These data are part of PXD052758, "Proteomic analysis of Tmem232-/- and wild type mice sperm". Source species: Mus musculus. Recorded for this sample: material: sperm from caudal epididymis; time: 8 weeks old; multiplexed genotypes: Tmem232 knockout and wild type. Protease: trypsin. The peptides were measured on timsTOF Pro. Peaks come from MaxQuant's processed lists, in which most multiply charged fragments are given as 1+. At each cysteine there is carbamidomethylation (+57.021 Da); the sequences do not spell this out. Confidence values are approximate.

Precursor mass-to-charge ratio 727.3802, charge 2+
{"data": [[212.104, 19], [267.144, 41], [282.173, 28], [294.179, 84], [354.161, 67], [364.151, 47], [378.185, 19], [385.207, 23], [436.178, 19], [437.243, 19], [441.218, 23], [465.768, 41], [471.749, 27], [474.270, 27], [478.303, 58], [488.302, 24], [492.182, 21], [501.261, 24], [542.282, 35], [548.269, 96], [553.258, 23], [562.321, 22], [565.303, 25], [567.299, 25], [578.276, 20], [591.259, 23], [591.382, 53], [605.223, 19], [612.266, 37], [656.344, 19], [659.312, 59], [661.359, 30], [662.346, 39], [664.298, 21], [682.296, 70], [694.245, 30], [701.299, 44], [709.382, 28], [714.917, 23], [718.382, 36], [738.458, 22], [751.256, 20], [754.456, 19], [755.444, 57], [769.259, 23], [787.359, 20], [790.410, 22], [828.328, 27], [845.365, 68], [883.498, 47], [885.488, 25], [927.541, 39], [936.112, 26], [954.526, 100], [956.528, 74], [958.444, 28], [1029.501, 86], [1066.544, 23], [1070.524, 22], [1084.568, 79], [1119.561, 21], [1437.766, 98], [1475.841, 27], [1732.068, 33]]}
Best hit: QELEAEYLAIFK
Confidence: 99%
Also possible: none in contention
Modifications: none
Precursor mass error: -2.9 ppm
Intensity explained: 35%
Bond coverage: 7 of 11
Assigned peaks:
294.179,y2
354.161,b3-NH3
364.151,int. AEY
478.303,y4
542.282,y9^2
553.258,b5-H2O
591.382,y5
682.296,b6-H2O
718.382,prec-H2O^2
754.456,y6
845.365,b7-H2O
883.498,y7
954.526,y8
958.444,b8-H2O
1029.501,b9-H2O
1066.544,y9-NH3